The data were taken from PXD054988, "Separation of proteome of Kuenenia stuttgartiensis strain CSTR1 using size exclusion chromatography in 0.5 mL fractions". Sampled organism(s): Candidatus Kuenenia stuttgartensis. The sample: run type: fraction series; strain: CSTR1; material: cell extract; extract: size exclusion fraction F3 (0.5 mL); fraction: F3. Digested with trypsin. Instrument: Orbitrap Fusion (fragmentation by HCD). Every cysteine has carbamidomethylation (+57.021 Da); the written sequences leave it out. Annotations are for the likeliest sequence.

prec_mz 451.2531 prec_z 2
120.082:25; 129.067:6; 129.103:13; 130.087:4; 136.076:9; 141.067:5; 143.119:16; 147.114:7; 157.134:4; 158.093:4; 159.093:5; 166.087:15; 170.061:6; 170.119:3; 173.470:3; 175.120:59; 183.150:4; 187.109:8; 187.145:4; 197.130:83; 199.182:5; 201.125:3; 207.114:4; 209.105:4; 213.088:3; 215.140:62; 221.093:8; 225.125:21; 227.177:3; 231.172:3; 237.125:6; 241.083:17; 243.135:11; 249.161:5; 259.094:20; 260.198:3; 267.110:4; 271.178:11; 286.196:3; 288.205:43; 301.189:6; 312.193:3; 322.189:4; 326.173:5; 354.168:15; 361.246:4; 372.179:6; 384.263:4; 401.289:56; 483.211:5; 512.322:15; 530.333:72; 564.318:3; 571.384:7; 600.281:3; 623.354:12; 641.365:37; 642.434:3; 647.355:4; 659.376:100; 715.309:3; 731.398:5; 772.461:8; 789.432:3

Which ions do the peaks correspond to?
175.120: y1, 288.205: y2, 401.289: y3, 530.333: y4, 659.376: y5, 772.461: y6, 243.135: b2, 372.179: b3, 158.093: y1-17, 271.178: y2-17, 384.263: y3-17, 512.322: y4-18, 641.365: y5-18, 225.125: b2-18, 354.168: b3-18, 483.211: b4-18, 215.140: a2, 199.182: internal LI-28, 227.177: internal LI, 241.083: internal EE-18, 259.094: internal EE

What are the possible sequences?
  ELEELIR - confident, 99%

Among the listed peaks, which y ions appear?
y1, y2, y3, y4, y5 and y6.

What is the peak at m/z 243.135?
The ion b2 accounts for m/z 243.135: the first 2 residues (EL), charge 1+.

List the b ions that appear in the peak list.
b2 and b3.